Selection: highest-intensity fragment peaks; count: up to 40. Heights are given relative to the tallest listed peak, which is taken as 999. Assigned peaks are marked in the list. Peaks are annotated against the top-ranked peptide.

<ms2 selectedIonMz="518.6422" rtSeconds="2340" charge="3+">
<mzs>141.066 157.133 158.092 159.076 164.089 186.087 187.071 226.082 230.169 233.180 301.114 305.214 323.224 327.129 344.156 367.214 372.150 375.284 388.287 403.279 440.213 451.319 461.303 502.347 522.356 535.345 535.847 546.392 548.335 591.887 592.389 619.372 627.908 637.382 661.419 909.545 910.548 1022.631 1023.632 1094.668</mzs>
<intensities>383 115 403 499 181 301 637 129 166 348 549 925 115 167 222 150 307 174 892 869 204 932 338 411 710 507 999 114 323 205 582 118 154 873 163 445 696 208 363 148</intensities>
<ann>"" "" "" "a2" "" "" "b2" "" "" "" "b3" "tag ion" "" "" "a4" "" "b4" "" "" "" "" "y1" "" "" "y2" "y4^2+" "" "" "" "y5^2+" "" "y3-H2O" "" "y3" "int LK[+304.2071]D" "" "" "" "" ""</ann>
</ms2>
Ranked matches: {"GENALK[+304.2071]DAK[+304.2071]": "99%"}
Mods: a TMTpro tag on K6 and a TMTpro tag on K9
Elemental formula: C55[13C]14H118N14[15N]4O21
Monoisotopic mass: 1552.9070 Da
Mass error: -1.4 ppm
Share of listed intensity explained: 41%
Backbone bonds with an ion: 7 of 8
Protein match: Keratin, type II cytoskeletal 1 (KRT1, P04264)
Protein positions: 433-441
Residues the ladder does not order: G1-E2

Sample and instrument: Sample: Homo sapiens. Protein digestion was performed with trypsin. Fragmentation was carried out by HCD, with Orbitrap Exploris 480 as the instrument.